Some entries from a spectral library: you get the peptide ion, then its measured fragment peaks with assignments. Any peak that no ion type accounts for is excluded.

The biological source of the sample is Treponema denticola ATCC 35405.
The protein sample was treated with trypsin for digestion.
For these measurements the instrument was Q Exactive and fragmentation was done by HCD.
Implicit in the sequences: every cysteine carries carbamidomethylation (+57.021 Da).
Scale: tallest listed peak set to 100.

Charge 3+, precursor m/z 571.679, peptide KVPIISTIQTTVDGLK
129.102 100 y_1-H2O
130.087 20 y_1-NH3
143.118 6 internal GL-CO
147.113 38 y_1
169.134 5 internal VP-CO
171.077 6 internal ST-H2O
171.114 5 internal GL
173.129 8 internal IS-CO
183.114 7 internal IS-H2O
187.144 10 internal TI-CO
189.088 4 internal ST
197.129 7 internal VP
200.177 5 a_2
201.123 10 internal IS
211.144 61 b_2-NH3
212.103 4 internal QT-H2O
215.139 5 internal TI
228.171 7 b_2
230.115 4 internal QT
242.151 6 internal IQ
260.197 10 y_2
272.125 8 internal VDG
317.218 44 y_3
324.228 33 internal PII
385.210 5 internal VDGL
411.261 11 internal PIIS
422.233 7 y_8-H2O++
432.245 28 y_4
438.308 22 b_4
512.305 8 internal PIIST
523.396 7 a_5
531.316 18 y_5
551.393 7 b_5
620.417 7 b_6-H2O
632.362 22 y_6
711.477 7 a_7
721.464 13 b_7-H2O
733.411 32 y_7
739.479 10 b_7
843.467 8 y_8-H2O
844.441 22 y_8-NH3
861.471 14 y_8
P(correct): 0.99

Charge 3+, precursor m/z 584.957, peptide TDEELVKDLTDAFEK
120.081 60 imm. F
129.102 100 y_1-H2O
130.086 24 y_1-NH3
147.113 32 y_1
189.087 35 a_2
191.118 7 internal AF-CO
197.129 6 internal LT-H2O
199.072 10 b_2-H2O
201.123 11 internal DL-CO
215.139 14 internal LT
217.082 70 b_2
219.113 5 internal AF
228.170 8 internal VK
229.118 5 internal DL
231.096 9 internal EE-CO
241.082 11 internal EE-H2O
243.134 12 internal EL
244.130 6 internal KD
245.077 33 internal DE
249.123 6 internal FE-CO
258.145 32 y_2-H2O
259.092 31 internal EE
276.155 19 y_2
277.119 8 internal FE
288.119 11 internal TDA
328.114 10 b_3-H2O
346.124 10 b_3
354.167 10 internal EEL-H2O
372.177 15 internal EEL
374.120 36 internal DEE
423.225 18 y_3
457.157 6 b_4-H2O
475.167 7 b_4
487.204 7 internal DEEL
494.261 27 y_4
533.775 10 y_9++
609.288 17 y_5
710.335 18 y_6
823.420 13 y_7
920.438 7 y_8-H2O
938.446 29 y_8
1066.542 24 y_9
1165.613 9 y_10
P(correct): 0.99